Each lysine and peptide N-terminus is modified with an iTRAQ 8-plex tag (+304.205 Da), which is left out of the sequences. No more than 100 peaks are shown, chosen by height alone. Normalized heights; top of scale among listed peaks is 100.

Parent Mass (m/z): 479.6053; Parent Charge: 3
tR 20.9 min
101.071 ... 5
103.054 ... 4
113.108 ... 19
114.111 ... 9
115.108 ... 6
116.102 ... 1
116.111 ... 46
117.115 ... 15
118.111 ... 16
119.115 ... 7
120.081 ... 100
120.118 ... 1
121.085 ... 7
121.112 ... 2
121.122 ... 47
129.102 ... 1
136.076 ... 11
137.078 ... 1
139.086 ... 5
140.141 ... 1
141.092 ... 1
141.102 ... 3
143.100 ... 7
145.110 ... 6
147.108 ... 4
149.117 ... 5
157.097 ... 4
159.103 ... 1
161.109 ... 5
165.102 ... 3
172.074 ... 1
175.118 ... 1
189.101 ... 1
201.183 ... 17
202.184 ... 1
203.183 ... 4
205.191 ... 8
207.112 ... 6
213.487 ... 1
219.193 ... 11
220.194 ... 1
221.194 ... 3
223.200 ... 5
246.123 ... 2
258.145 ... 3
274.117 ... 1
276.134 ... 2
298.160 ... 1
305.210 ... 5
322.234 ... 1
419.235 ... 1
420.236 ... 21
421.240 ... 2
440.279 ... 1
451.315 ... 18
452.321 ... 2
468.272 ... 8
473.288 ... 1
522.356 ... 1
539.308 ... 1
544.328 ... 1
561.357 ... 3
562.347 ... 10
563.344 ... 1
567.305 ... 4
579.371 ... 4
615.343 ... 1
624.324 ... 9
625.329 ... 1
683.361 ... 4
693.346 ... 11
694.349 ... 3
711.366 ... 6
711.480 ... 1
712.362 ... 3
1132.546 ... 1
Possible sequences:
* DFGSFQK [99%]
Formula: C52[13C]14H101N15[15N]2O18; Precursor mass error: +1.4 ppm; Cleavages seen: 5 of 6; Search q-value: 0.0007; Order taken from the database: S4-F5
Peak identities: 101.071 imm. Q; 113.108 reporter; 114.111 reporter; 115.108 reporter; 116.102 reporter; 116.111 reporter; 117.115 reporter; 118.111 reporter; 119.115 reporter; 120.118 reporter; 121.112 reporter; 121.122 reporter; 305.210 cleaved tag; 420.236 b1; 421.240 b1 isotope; 451.315 y1; 452.321 y1 isotope; 539.308 a2; 561.357 y2-18; 562.347 y2-17; 567.305 b2; 579.371 y2; 624.324 b3; 625.329 b3 isotope; 693.346 b4-18; 694.349 b4-18 isotope

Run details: Sample source (organism): Acanthochromis polyacanthus. The sample: material: whole brain; time: juvenile, 5 weeks old; extract: protein, tryptic peptides, SCX fractionated; mixed channels: control and elevated CO2 (short-term, long-term, inter-generational) for sensitive and tolerant parental phenotypes. Enzyme: trypsin. Acquisition instrument: Q Exactive HF.